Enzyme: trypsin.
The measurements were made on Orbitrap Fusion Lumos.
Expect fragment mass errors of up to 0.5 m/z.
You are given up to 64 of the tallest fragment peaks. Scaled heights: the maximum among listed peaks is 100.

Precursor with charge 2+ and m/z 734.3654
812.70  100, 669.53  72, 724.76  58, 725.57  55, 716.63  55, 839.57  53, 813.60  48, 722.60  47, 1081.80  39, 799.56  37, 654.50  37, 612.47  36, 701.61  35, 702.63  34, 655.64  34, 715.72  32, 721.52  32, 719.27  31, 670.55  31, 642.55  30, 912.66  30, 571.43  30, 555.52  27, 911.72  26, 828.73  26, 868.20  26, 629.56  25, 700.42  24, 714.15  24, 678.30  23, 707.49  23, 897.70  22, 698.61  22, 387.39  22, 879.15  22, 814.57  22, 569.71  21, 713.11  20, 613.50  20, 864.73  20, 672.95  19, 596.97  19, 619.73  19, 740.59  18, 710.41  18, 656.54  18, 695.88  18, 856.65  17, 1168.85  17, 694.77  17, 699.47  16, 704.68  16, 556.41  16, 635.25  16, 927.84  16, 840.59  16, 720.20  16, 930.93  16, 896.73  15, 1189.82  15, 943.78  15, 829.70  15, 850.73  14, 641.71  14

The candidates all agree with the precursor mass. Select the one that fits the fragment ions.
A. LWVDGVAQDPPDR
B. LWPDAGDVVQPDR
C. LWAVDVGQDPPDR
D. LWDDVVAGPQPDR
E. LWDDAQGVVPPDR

(D)
Count the b and y ions that match: 7 for A, 6 for B, 4 for C, 11 for D and 4 for E.

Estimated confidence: near certain
Assigned peaks:
y3 or a3 387.39
y5 612.47
b5 629.56
y6 669.53
y6 isotope 670.55
b6-H2O 710.41
y7 740.59
b7 799.56
y8 839.57
y8 isotope 840.59
b8 856.65
b10 1081.80